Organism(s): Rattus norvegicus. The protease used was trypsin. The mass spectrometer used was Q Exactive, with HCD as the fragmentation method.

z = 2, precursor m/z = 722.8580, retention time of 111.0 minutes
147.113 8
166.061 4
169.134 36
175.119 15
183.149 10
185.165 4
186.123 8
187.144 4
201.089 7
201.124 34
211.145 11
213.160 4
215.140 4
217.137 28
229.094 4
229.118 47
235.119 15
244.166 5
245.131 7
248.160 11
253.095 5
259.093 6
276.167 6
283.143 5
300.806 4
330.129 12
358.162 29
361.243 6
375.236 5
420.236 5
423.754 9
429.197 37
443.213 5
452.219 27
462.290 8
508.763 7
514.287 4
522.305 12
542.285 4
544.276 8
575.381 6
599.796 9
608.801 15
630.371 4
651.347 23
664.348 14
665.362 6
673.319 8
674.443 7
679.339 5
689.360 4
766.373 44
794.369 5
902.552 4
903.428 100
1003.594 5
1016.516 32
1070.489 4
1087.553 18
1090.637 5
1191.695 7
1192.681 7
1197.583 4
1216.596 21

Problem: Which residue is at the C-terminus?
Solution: It is arginine (R).

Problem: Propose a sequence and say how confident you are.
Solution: VEEAIHDEFVTR 99%

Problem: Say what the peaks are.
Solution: y1 175.12; int EA 201.09; a2 201.12; b2 229.12; int HD 253.10; int EE 259.09; y2 276.17; int EEA 330.13; b3 358.16; y3 375.24; b4 429.20; y7-H2O²⁺ 443.21; y7²⁺ 452.22; y8²⁺ 508.76; a5 514.29; y4 522.31; b5 542.29; y9²⁺ 544.28; y10-H2O²⁺ 599.80; y10²⁺ 608.80; y5 651.35; y11²⁺ 673.32; b6 679.34; y6 766.37; b7 794.37; y7 903.43; y8 1016.52; b9 1070.49; y9 1087.55; y10 1216.60

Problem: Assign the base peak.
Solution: The signal at m/z 903.428 corresponds to y7, namely the last 7 residues (HDEFVTR), charge 1+.

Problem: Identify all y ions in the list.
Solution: y1, y2, y3, y4, y5, y6, y7, y8, y9, y10 and y11.

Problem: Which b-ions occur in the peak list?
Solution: b2, b3, b4, b5, b6, b7 and b9.